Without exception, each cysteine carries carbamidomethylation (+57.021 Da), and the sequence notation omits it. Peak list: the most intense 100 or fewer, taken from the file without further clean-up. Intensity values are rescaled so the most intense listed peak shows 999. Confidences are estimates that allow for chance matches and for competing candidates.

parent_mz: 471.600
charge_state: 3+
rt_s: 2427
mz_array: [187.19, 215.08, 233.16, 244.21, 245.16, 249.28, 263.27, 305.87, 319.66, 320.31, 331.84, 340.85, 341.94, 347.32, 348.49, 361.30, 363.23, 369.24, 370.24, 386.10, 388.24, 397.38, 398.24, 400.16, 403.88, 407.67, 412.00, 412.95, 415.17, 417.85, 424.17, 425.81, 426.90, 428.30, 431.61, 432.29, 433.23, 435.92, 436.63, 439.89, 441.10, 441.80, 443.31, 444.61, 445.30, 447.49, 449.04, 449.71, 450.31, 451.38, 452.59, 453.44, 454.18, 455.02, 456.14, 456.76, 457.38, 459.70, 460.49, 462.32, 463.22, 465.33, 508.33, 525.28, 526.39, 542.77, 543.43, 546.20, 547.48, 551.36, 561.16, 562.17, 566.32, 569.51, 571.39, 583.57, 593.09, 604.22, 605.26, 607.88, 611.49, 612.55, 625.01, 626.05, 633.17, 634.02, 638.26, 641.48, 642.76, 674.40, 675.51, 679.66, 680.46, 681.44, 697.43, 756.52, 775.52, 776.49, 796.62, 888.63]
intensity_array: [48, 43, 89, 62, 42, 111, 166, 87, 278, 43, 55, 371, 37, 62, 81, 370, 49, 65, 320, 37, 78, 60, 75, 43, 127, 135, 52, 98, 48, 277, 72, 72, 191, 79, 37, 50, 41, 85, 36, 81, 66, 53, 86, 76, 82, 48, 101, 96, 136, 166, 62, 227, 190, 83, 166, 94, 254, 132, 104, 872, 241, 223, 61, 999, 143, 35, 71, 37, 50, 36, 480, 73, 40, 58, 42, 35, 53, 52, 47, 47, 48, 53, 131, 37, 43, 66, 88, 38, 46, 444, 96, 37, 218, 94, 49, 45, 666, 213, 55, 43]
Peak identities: y3 +SEK = 363.23; y4 +V = 462.32; y5 +V = 561.16; y6 +I = 674.40; y7 +T = 775.52; y8 +I = 888.63; b4 = 525.28; b4++ = 263.27; b5 +I = 638.26; b5++ = 319.66; b7++ +TI = 426.90; y8-H2O++ = 435.92; b6-H2O++ = 361.30; b7-H2O++ = 417.85; b11-H2O++ = 625.01; b6++ or b3-H2O = 370.24; y4 isotope = 463.22; b4 isotope = 526.39; y5 isotope = 562.17; y6 isotope = 675.51; y7 isotope = 776.49
Match: [+43.0058]-RTSHITIVVSEK (prob. 60%) or none of these (prob. 40%)

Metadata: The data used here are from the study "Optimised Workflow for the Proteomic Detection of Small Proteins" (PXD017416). Species of origin: Bacillus subtilis subsp. subtilis str. 168. Sample details: strain: 168 trp+; material: cells; extract: Lys-C digest; method: LTQ Orbitrap Elite, CID. MS/MS fragmentation: CID. Low-resolution MS/MS; allow 0.5 m/z on fragment masses.